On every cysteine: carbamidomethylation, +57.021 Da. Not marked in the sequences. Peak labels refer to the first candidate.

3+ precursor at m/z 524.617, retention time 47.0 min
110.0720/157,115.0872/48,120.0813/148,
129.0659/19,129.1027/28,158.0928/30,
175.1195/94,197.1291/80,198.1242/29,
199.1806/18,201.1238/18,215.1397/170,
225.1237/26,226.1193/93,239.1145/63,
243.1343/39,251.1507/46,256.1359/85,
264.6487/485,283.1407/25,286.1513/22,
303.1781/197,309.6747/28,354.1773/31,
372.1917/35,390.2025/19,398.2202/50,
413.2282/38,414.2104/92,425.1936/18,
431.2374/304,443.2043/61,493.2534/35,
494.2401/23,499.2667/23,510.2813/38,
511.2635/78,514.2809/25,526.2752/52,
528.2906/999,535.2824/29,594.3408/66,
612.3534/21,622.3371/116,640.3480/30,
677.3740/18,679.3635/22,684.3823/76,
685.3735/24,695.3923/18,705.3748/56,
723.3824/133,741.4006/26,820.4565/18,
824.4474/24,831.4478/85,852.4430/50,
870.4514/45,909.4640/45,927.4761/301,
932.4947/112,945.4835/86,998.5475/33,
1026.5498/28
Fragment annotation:
* 175.1195 = y(1)
* 303.1781 = y(3)
* 431.2374 = y(4)
* 528.2906 = y(5)
* 264.6487 = y(5)^2+
* 684.3823 = y(7)
* 831.4478 = y(8)
* 932.4947 = y(9)
* 535.2824 = y(10)^2+
* 243.1343 = b(2)
* 390.2025 = b(3)
* 640.3480 = b(5)
* 741.4006 = b(6)
* 945.4835 = b(8)
* 158.0928 = y(1)-17
* 286.1513 = y(3)-17
* 413.2282 = y(4)-18
* 414.2104 = y(4)-17
* 511.2635 = y(5)-17
* 256.1359 = y(5)-17^2+
* 526.2752 = y(10)-18^2+
* 225.1237 = b(2)-18
* 372.1917 = b(3)-18
* 622.3371 = b(5)-18
* 723.3824 = b(6)-18
* 870.4514 = b(7)-18
* 927.4761 = b(8)-18
* 1026.5498 = b(9)-18
* 215.1397 = a(2)
* 612.3534 = a(5)
* 129.0659 = internal GA
* 197.1291 = internal VP
* 198.1242 = internal PQ-28
* 226.1193 = internal PQ
* 239.1145 = internal HT
* 251.1507 = internal LH
* 283.1407 = internal PQG
* 354.1773 = internal PQGA
* 398.2202 = internal FLH
* 443.2043 = internal HTFG
* 499.2667 = internal FLHT
* 110.0720 = imm. H
* 120.0813 = imm. F
Assignment: ELFLHTFGVPQGAR
How sure: near certain
Explained intensity: 88% | Bonds covered: 11 of 13 | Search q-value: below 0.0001 | From protein: Brix domain-containing protein (FUG_LOCUS72809, A0A4U9EJ94) | Neutral mass: 1570.829 Da | Residues whose order the peaks leave open: E1-L2, G12-A13

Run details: Organism(s): Fusarium graminearum. Experimental condition: extract: stress granule-enriched fraction. The digesting enzyme was trypsin. For these measurements the instrument was Q Exactive.